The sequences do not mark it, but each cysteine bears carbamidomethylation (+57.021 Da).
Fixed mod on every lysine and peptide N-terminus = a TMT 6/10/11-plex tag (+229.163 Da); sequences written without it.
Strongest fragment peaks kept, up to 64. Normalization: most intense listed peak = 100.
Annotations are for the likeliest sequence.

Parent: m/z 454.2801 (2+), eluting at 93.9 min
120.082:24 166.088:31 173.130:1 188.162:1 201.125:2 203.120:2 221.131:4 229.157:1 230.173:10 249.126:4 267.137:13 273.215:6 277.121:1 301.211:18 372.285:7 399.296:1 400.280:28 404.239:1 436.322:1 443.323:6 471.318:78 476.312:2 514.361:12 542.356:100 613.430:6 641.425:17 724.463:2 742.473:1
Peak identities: y1 166.088; y2 267.137; b1 301.211; b2 400.280; b3 471.318; b4 542.356; b5 641.425; b6 742.473; y2-H2O 249.126; b6-H2O 724.463; a1 273.215; a2 372.285; a3 443.323; a4 514.361; a5 613.430; internal VT-CO 173.130; internal VT 201.125; immonium F 120.082; intact tag 230.173
Possible peptides:
  AVAAVTF (confident, 99%)
PTMs: only the fixed ones
Molecular formula: C40[13C]4H71N8[15N]O11
From protein: uroporphyrinogen-III C-methyltransferase (Dhaf_3353, B8G2M1)
Residues: 433-439
Protein's organism: Desulfitobacterium hafniense
Precursor neutral mass: 906.546 Da
Peptide ends: one end was not made by the enzyme

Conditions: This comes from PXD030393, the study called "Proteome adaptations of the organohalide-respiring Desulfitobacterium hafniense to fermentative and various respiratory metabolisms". The specimen is from Desulfitobacterium hafniense DCB-2. Experimental condition: strain: DCB-2; material: cells; extract: OFF-Gel peptide fraction; fraction: 07. enzyme=trypsin. How were the spectra acquired? On Orbitrap Fusion Lumos, using HCD.